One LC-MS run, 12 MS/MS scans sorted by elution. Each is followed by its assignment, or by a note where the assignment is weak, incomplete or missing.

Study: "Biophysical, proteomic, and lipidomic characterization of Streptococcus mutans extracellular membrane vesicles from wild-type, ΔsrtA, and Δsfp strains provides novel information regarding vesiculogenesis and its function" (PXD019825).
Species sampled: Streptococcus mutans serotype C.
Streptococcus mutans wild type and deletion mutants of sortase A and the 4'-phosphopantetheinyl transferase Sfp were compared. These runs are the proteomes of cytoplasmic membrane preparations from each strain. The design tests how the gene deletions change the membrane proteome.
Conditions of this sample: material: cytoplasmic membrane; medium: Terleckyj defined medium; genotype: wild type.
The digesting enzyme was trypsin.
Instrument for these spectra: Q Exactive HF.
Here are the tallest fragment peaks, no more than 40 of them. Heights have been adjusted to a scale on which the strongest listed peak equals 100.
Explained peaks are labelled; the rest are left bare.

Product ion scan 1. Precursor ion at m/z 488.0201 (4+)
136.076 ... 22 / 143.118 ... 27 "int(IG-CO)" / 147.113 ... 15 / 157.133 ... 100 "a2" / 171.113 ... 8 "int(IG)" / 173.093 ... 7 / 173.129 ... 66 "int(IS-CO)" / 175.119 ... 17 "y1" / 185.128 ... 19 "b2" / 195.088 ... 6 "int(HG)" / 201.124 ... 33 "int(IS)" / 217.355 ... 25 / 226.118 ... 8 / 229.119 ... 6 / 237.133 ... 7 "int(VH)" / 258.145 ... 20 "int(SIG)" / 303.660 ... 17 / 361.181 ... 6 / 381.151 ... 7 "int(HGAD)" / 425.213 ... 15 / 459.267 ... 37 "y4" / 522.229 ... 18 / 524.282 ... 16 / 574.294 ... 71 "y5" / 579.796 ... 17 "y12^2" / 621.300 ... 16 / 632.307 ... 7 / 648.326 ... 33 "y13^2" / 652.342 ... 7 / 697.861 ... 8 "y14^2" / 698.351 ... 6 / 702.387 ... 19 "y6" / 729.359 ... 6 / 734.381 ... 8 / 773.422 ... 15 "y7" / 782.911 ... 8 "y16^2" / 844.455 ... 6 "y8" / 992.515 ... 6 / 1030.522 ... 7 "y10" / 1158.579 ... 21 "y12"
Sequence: AISIGIVHGADAAAKN(deam)GNIR, 99%

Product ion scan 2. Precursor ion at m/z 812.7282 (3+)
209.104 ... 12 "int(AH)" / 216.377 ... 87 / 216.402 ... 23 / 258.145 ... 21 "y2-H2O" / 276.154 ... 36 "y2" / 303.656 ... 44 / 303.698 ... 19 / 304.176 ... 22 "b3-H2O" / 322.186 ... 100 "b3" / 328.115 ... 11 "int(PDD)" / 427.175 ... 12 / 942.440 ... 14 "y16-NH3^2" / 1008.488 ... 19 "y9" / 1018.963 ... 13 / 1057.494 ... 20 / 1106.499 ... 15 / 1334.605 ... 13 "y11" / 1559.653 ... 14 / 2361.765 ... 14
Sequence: IAHPDDVKSHYYFAINTADEK isolated at M+2, 60%; alternatively other, 40%

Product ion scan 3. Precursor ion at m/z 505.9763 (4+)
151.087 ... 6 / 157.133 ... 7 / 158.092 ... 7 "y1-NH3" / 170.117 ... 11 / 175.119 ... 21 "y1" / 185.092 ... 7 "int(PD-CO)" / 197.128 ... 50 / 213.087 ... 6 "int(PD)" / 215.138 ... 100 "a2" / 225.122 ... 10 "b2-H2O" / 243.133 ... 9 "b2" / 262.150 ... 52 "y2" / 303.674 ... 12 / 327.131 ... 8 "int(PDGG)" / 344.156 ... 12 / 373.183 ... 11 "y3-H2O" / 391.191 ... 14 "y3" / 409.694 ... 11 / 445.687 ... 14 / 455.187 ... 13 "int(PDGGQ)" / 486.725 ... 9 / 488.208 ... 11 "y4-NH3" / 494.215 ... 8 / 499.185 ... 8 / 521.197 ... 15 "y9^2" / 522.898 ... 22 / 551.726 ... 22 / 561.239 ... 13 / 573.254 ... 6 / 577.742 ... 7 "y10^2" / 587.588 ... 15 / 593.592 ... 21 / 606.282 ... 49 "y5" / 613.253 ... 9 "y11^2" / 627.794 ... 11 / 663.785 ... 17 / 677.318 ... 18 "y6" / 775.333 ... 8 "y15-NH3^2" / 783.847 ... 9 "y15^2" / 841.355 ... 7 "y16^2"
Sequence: EIPDGGQVAIPNDATNESR + a calcium ion in place of two protons (+37.947 Da) (site open), 90%

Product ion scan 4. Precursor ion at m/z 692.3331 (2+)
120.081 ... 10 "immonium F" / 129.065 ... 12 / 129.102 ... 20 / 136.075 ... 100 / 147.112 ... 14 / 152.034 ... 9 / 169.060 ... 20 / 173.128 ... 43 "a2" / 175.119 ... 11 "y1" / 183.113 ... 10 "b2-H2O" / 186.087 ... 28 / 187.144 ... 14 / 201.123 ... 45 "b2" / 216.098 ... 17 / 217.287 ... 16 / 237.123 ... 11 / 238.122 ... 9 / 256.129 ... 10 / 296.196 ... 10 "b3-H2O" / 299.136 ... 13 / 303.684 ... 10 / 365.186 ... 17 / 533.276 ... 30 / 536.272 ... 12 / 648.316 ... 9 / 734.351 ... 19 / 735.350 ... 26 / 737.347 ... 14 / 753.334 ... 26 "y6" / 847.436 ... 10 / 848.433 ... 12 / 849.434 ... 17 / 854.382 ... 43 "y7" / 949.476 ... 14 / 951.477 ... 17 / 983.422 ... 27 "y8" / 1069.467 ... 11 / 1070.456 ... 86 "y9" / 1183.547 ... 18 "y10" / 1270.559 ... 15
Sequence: ISISETGN(deam)QMFR, 55%; alternatively ISISETGNQ(deam)MFR, 40%

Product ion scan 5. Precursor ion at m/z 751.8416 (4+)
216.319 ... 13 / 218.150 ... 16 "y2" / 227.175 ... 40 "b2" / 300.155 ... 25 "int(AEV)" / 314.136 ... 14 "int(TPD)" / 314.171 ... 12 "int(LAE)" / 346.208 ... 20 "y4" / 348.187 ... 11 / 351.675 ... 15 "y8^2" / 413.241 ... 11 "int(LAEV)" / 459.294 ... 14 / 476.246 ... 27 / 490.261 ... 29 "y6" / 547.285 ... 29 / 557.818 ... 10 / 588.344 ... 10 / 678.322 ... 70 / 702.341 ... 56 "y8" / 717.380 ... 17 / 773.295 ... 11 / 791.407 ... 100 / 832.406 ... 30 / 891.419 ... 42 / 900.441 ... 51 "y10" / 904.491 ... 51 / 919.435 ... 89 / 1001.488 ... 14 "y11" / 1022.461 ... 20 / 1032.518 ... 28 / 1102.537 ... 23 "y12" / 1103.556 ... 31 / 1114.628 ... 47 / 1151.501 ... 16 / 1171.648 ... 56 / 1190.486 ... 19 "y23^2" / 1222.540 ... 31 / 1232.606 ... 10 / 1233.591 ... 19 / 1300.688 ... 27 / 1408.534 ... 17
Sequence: ILAEVVGYGSNC(cam)DAYHMTTPTPDGSGAAK plus a sodium ion in place of a proton (+21.982 Da), site not determined, 40%; alternatively other, 60%

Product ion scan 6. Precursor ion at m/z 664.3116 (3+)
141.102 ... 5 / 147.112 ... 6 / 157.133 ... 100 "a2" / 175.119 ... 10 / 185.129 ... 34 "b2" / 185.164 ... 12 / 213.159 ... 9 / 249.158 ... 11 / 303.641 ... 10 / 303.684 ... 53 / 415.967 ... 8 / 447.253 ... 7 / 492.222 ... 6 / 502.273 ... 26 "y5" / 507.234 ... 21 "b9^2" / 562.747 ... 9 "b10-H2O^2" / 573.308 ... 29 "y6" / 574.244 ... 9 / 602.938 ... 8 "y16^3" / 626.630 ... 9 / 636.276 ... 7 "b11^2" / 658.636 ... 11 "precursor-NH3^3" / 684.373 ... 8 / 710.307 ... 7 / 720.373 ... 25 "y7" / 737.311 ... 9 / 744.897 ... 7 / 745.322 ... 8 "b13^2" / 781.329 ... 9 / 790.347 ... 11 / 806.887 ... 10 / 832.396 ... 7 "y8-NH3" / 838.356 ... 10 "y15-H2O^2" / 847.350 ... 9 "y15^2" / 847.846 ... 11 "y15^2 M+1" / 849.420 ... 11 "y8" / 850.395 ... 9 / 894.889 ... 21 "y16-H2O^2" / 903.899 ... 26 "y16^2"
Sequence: AIIDEAFSKEEFAAAARN with a calcium ion in place of two protons (+37.947 Da); the site is not settled, 40%; alternatively other, 60%

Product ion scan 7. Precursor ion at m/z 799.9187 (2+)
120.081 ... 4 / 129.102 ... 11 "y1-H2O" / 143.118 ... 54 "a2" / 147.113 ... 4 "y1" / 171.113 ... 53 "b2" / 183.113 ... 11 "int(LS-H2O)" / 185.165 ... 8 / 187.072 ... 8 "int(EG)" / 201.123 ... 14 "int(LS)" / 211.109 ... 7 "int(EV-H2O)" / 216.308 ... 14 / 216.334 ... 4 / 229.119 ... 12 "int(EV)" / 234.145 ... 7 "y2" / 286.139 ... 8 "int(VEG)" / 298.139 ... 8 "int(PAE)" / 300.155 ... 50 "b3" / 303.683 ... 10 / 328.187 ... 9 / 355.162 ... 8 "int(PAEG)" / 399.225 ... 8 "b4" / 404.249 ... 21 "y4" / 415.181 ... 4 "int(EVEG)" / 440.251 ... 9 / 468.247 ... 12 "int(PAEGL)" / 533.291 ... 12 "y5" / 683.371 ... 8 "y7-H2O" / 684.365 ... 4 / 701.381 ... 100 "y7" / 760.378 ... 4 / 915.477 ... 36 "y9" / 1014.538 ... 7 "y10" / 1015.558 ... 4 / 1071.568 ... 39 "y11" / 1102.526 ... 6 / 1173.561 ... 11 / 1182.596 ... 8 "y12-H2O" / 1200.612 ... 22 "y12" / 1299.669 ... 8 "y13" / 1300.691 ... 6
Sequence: GIEVEGVDVPAEGLSK, 99%

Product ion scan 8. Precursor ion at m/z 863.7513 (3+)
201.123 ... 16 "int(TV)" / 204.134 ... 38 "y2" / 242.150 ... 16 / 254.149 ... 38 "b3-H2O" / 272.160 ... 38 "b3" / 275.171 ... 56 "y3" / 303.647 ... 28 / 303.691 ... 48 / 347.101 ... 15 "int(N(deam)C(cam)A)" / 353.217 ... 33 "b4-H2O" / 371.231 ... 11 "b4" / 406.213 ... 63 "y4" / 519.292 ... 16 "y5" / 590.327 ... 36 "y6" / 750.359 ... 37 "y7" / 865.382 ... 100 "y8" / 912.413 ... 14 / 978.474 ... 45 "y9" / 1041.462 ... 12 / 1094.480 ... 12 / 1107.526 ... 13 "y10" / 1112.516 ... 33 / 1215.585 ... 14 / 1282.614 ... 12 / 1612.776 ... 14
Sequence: GITVFPHVGGSTEEAELN(deam)C(cam)AIMAGK, 90%

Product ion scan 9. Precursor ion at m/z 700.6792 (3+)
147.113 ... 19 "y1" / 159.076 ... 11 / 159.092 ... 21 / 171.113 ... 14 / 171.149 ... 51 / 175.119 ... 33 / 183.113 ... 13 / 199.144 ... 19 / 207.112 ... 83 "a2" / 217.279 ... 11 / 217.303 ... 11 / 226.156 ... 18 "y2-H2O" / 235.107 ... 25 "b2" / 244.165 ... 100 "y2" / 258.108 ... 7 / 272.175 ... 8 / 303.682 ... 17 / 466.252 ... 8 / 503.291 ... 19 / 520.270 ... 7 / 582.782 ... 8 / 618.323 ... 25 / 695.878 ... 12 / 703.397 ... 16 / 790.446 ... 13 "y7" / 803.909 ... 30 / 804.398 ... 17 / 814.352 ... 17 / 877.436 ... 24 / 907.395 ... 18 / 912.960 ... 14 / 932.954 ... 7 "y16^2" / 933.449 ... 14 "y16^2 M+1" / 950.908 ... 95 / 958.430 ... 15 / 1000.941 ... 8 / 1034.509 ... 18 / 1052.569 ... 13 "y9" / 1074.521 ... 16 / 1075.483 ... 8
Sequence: YADGSYFDKYVTGQFIPK isolated at M+1, 85%; alternatively other, 15%

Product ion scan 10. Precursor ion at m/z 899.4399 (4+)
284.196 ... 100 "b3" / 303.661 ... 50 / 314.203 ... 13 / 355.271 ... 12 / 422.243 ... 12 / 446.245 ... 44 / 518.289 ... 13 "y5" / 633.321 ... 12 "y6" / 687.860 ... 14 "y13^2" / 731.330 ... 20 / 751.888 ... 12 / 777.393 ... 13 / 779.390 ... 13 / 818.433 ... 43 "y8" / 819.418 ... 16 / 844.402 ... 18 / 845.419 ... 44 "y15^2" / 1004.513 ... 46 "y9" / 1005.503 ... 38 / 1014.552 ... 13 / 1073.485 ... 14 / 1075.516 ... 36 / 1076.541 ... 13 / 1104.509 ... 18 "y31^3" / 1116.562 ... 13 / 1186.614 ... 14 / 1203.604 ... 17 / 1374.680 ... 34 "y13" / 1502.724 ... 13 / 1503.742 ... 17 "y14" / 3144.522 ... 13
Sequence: VAIVTDTGGVDDKSFNQSAWEGLQ(deam)AWGKDNGLSK, 25%; alternatively VAIVTDTGGVDDKSFNQSAWEGLQAWGKDN(deam)GLSK, 5%; alternatively other, 70%

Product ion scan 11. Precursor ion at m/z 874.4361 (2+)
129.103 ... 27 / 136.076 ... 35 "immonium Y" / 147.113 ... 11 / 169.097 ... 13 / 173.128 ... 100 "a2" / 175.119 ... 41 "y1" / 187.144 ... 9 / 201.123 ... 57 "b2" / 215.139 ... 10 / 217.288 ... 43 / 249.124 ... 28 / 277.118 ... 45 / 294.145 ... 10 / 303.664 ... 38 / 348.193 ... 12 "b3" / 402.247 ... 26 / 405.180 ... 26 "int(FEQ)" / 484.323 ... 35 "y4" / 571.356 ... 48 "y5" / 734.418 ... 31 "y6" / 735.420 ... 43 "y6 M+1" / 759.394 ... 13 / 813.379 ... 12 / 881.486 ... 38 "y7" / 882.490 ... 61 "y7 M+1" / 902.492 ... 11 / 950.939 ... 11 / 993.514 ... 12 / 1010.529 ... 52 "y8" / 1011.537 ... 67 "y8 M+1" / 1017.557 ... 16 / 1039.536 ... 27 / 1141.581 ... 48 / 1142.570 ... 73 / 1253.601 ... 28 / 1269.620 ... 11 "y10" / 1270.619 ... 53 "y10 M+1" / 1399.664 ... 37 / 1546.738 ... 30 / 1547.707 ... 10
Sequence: TVFEQMEFYSPVLR isolated at M+2, 55%; alternatively TVFEQ(deam)MEFYSPVLR isolated at M+1, 45%

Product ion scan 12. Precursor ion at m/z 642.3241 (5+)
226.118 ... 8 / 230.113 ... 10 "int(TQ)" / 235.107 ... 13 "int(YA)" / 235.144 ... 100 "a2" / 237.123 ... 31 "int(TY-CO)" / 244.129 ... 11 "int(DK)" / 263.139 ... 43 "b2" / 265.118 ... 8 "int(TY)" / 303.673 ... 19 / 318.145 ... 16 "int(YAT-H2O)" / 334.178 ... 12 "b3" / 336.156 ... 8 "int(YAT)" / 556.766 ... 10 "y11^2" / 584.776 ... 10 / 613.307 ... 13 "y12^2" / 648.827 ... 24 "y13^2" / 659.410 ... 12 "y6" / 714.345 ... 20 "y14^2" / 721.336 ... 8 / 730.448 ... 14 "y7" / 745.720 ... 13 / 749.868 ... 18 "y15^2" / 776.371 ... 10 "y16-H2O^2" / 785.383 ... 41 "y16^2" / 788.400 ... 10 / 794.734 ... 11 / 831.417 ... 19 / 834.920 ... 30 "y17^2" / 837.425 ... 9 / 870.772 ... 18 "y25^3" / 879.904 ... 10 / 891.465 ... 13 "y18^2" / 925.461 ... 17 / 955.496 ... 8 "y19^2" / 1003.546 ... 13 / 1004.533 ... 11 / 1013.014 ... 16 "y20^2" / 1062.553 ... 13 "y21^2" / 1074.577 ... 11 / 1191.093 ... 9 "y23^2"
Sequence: VYATYTQEQVDKIVAAMALAGSEASLQLAK, carrying a calcium ion in place of two protons (+37.947 Da) at an undetermined site, 90%